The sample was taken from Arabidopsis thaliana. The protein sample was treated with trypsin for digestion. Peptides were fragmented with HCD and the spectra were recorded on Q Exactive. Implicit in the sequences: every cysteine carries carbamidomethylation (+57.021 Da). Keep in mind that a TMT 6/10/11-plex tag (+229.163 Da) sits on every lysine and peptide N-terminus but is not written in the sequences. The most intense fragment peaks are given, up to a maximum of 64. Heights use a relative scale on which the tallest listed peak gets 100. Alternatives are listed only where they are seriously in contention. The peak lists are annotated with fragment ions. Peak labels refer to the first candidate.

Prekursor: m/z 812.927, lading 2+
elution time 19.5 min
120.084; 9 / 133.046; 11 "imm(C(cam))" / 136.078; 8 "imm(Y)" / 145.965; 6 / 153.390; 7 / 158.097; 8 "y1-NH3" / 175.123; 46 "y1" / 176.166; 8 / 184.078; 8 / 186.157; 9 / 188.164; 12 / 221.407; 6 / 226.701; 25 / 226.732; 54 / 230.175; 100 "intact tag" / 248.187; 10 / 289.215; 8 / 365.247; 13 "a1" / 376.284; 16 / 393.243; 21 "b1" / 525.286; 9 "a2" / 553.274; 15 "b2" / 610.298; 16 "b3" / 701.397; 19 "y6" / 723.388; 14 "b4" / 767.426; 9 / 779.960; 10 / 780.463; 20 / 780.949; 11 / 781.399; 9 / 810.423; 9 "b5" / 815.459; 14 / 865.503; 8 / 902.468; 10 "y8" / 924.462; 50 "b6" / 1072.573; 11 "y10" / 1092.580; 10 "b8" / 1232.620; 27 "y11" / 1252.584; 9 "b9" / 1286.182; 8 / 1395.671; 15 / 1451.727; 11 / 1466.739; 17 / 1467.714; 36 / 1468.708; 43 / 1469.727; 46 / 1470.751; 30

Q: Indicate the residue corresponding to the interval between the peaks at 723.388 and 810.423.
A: The residue matching the gap of 87.035 is serine (S), residue mass 87.032.

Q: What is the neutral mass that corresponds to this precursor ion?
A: By the relation M = (m/z − 1.00728) × 2, M is 1623.839 Da.

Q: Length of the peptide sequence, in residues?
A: Number of residues: 12.

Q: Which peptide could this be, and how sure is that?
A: YCGISNPACVVR - very high